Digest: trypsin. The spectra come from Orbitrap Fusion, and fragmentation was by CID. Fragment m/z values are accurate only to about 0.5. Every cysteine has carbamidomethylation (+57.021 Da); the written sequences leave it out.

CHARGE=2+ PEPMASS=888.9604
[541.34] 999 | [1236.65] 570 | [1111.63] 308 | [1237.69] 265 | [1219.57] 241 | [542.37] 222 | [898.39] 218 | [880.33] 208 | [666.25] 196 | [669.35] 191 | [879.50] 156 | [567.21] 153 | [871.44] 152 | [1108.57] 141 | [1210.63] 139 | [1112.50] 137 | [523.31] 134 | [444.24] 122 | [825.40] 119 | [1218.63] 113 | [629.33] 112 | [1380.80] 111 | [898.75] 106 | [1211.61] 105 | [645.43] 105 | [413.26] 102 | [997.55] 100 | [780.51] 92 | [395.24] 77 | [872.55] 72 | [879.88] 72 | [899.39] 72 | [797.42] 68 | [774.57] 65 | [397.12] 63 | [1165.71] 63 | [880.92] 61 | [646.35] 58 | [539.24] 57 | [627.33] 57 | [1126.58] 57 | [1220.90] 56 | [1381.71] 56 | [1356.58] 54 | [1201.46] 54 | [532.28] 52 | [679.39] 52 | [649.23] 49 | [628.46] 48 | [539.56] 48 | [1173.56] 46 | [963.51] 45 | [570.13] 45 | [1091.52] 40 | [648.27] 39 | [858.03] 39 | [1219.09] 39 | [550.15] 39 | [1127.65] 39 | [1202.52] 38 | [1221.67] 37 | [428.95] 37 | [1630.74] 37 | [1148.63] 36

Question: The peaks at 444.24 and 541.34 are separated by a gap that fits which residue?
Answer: Here the gap is 97.10, a match for proline (P) with its residue mass of 97.05.

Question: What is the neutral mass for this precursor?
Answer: Evaluating 2 × (m/z − 1.00728) gives 1775.906 Da.

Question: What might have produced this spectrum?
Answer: {"PGGGQGLVNVTQGAPPAEK": "secure, 99%"}

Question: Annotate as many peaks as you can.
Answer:
- 444.24: y4
- 541.34: y5
- 669.35: y7
- 797.42: y8
- 898.39: y9
- 997.55: y10
- 1111.63: y11
- 1210.63: y12
- 1380.80: y14
- 397.12: b5
- 567.21: b7
- 666.25: b8
- 879.50: b10
- 1108.57: b12
- 1165.71: b13
- 1236.65: b14
- 1630.74: b18
- 523.31: y5-H2O
- 550.15: b7-NH3
- 648.27: b8-H2O
- 649.23: b8-NH3
- 963.51: b11-NH3
- 1091.52: b12-NH3
- 1148.63: b13-NH3
- 1218.63: b14-H2O
- 1219.57: b14-NH3
- 539.24: a7
- 879.88: p-H2O^2
- 542.37: y5+i
- 1112.50: y11+i
- 1211.61: y12+i
- 1237.69: b14+i
- 1381.71: y14+i

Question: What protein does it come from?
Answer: Uncharacterized protein (AB1Y20_016483, A0AB34I8R4), residues 179 to 197.